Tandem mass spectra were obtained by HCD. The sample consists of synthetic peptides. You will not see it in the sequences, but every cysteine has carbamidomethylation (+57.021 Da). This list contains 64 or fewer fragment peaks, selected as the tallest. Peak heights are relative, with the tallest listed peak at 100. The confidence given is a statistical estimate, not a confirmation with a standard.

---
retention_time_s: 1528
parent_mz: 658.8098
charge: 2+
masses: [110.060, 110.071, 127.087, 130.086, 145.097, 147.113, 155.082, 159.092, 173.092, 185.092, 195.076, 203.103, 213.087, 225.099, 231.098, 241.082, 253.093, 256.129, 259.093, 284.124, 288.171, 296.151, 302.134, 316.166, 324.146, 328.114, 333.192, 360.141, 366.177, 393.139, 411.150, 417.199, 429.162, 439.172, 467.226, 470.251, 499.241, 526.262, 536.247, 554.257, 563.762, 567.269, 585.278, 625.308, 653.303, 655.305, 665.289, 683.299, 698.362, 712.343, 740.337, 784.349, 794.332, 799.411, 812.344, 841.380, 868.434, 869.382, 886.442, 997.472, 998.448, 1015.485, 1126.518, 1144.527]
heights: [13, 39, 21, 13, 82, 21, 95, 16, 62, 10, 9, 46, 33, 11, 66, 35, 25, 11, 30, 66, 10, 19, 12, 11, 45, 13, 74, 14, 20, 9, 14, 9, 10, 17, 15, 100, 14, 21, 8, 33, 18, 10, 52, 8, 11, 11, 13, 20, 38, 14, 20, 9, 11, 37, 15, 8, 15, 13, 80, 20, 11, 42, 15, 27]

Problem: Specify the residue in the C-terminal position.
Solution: Lysine, written K.

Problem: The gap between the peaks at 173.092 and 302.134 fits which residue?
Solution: gap=129.042; residue=glutamate (E); residue mass=129.043

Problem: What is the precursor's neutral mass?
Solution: Subtract 1.00728 from the m/z and multiply the result by 2: 1315.605 Da.

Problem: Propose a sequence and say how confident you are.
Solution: ATEESTLDHWK, 0.99

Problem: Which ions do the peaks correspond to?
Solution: 147.11: y1; 333.19: y2; 470.25: y3; 585.28: y4; 698.36: y5; 799.41: y6; 886.44: y7; 1015.49: y8; 1144.53: y9; 173.09: b2; 302.13: b3; 130.09: y1-NH3; 316.17: y2-NH3; 567.27: y4-H2O; 868.43: y7-H2O; 997.47: y8-H2O; 499.24: y8-H2O^2; 1126.52: y9-H2O; 563.76: y9-H2O^2; 155.08: b2-H2O; 284.12: b3-H2O; 145.10: a2; 203.10: int(TE-CO); 213.09: int(TE-H2O); 225.10: int(DH-CO); 231.10: int(TE); 241.08: int(EE-H2O); 253.09: int(DH); 259.09: int(EE); 296.15: int(HW-CO); 324.15: int(HW); 360.14: int(TEE); 366.18: int(LDH); 417.20: int(STLD); 439.17: int(DHW); 467.23: int(TLDH); 110.07: imm. H; 159.09: imm. W

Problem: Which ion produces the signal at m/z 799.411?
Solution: The peak at m/z 799.411 is y6: the last 6 residues (TLDHWK), charge 1+.

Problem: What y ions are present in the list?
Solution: y1, y2, y3, y4, y5, y6, y7, y8 and y9.

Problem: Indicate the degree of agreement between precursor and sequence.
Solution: Error +0.5 ppm vs. calculated m/z 658.8095.